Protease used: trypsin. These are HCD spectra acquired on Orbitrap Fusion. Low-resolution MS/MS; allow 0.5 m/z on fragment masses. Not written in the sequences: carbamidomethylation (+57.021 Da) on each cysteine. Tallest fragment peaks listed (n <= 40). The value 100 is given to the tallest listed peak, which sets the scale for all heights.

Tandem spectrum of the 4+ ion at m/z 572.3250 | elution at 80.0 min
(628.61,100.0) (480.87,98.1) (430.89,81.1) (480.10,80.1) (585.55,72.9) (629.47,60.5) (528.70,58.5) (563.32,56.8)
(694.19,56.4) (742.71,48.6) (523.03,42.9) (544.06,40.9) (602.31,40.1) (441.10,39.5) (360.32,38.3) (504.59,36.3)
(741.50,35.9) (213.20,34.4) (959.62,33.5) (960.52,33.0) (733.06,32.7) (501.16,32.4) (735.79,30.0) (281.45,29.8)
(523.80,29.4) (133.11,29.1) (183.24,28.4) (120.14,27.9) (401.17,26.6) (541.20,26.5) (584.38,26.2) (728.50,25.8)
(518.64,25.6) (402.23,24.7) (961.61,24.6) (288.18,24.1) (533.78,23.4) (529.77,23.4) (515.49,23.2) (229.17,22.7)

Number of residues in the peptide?
A total of 20 residues.

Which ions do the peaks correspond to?
281.45 is b5^2; 288.18 is y2; 401.17 is y3; 430.89 is b8^2; 504.59 is b4; 528.70 is b10^2; 585.55 is b11^2; 628.61 is y5; 741.50 is y6; 959.62 is b9

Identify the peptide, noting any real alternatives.
1) LRPHGLGEVPLTDCLNLLLR (99%)

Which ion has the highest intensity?
The identity of the m/z 628.61 peak is y5: the last 5 residues (NLLLR), charge 1+.